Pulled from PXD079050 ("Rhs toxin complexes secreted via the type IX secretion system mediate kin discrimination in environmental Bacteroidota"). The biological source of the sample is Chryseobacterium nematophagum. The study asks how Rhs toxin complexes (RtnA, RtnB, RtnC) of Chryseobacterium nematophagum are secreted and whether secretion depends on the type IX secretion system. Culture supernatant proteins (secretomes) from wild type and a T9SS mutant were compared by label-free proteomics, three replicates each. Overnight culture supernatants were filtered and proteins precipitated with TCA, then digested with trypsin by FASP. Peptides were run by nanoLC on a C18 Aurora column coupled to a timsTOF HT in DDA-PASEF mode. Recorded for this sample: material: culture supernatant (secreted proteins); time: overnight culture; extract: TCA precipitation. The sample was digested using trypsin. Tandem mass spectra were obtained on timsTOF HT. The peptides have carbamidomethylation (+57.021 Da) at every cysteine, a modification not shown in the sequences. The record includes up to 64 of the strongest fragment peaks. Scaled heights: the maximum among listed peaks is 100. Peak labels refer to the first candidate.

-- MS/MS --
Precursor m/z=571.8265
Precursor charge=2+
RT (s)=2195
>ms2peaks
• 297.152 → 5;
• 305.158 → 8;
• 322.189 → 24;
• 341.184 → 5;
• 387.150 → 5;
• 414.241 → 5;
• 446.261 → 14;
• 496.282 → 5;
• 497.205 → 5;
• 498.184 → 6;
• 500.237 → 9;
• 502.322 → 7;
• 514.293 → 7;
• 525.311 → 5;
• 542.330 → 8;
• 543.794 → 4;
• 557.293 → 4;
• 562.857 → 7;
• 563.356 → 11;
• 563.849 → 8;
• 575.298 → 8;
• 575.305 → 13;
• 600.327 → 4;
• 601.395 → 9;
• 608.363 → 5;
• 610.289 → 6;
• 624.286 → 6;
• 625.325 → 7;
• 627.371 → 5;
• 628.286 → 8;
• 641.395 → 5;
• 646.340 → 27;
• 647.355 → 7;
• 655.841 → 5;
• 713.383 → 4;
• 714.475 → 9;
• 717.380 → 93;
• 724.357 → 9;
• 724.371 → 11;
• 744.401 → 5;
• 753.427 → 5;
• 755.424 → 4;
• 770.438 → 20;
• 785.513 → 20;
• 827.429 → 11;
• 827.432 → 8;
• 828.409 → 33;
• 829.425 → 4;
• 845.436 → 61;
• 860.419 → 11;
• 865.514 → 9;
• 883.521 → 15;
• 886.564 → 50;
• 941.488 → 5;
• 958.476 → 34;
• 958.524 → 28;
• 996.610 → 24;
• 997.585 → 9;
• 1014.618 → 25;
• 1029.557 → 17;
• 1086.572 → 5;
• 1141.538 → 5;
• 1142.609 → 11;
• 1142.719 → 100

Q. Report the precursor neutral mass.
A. It comes to 1141.638 Da, via (m/z − 1.00728) × 2.

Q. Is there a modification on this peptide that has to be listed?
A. No reportable modification.

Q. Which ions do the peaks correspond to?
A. 446.261 -> y4, 575.305 -> y5, 646.340 -> y6, 717.380 -> y7, 845.436 -> y8, 958.524 -> y9, 1029.557 -> y10, 557.293 -> y5-H2O, 827.429 -> y8-H2O, 828.409 -> y8-NH3, 941.488 -> y9-NH3, 387.150 -> AAED internal

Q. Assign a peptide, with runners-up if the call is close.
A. LAIQAAEDLAK (99%)

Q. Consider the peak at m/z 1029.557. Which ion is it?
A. Peak m/z 1029.557 -> y10: the last 10 residues (AIQAAEDLAK), charge 1+.